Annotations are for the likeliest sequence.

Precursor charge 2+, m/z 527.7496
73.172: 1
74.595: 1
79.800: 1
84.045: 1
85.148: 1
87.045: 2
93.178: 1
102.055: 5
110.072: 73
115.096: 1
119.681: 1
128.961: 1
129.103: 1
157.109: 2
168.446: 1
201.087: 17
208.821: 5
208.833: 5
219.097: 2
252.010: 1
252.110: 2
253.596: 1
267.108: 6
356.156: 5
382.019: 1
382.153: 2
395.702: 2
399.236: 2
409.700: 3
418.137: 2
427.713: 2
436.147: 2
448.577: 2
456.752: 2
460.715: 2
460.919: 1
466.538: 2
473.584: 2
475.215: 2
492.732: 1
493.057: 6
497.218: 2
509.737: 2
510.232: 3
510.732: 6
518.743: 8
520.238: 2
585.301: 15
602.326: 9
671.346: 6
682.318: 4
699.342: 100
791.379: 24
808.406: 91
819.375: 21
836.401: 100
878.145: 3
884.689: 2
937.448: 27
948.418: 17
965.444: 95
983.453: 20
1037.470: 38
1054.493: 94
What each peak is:
y2 219.097
y3 356.156
b3 399.236
b5 585.301
b6 699.342
b7 836.401
b8 965.444
y2-H2O 201.087
b6-NH3 682.318
b7-NH3 819.375
b7-H2O 2+ 409.700
b8-NH3 948.418
a6 671.346
a7 808.406
a8 937.448
p-H2O 2+ 518.743
p 1054.493
internal NH 252.110
internal HE 267.108
imm E-H2O 84.045
imm E 102.055
imm H 110.072
First choice: REIGENHEA
Match confidence: 0.99
Modifications: none | Molecular formula: C42H67N15O17 | Calculated monoisotopic mass: 1053.4839 Da | Mass error: +0.7 ppm | Matched intensity: 80% | Protein: Spatacsin (SPG11, Q96JI7) | Position in protein: 2229-2237 | Precursor neutral mass: 1053.485 Da | Residues the ladder does not order: R1-I3, G4-E5

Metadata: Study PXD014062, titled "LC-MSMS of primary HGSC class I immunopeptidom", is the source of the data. The sample was obtained from Homo sapiens. Data were acquired on peptides that had not been treated with a protease. The instrument in this experiment was Q Exactive HF.